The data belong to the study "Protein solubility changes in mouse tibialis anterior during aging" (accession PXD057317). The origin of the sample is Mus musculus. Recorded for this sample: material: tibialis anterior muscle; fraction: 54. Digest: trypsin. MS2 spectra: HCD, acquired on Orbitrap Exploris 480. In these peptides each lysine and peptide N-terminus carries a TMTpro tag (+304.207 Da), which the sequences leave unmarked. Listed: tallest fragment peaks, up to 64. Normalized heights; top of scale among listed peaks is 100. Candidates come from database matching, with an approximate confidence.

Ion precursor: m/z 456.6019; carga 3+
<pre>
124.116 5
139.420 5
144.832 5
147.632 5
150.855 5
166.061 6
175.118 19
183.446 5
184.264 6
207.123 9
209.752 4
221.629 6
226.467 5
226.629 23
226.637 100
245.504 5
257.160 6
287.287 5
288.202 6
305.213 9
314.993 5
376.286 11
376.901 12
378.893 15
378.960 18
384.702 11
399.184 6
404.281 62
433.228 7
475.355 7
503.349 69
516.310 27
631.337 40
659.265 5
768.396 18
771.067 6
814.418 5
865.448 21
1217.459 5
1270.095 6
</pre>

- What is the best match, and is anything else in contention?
  VVPHDEIVR [99%]

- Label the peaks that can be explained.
  175.118 -> y1, 257.160 -> y2-NH3, 305.213 -> tag ion, 376.286 -> a1, 384.702 -> y6++, 404.281 -> b1, 433.228 -> y7++, 475.355 -> a2, 503.349 -> b2, 516.310 -> y4, 631.337 -> y5, 768.396 -> y6, 865.448 -> y7